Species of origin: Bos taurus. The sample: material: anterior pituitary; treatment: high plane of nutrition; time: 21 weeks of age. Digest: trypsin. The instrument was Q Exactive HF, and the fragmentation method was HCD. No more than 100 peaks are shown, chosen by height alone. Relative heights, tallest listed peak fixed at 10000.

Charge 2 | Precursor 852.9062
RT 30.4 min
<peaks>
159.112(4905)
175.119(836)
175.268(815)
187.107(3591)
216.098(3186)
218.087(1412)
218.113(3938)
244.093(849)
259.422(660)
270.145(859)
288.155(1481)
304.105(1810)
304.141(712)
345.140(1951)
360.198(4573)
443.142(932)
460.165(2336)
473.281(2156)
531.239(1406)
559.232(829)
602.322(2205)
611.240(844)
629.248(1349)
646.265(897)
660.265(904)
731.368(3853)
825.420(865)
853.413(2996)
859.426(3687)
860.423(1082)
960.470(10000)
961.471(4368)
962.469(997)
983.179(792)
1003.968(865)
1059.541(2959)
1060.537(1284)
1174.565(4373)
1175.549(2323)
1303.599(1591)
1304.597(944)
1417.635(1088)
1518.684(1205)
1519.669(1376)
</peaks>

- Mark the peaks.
  y1 +R = 175.119, y4 +GGA = 360.198, y5 +L = 473.281, y6 +E = 602.322, y7 +E = 731.368, y8 +Q = 859.426, y9 +T = 960.470, y10 +V = 1059.541, y11 +D = 1174.565, y12 +E = 1303.599, y14 +TN = 1518.684, b2 +SV = 187.107, b3 +T = 288.155, b5 +NE = 531.239, b6 +D = 646.265, b3-H2O = 270.145, a2 = 159.112, internal-TN = 216.098, internal-NE = 244.093, internal-TNE = 345.140, internal-TNED = 460.165, y8 isotope = 860.423, y9 isotope = 961.471, y9 2nd isotope = 962.469, y10 isotope = 1060.537, y12 isotope = 1304.597

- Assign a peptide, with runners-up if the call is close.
  SVTNEDVTQEELGGAR
Probability correct: 99%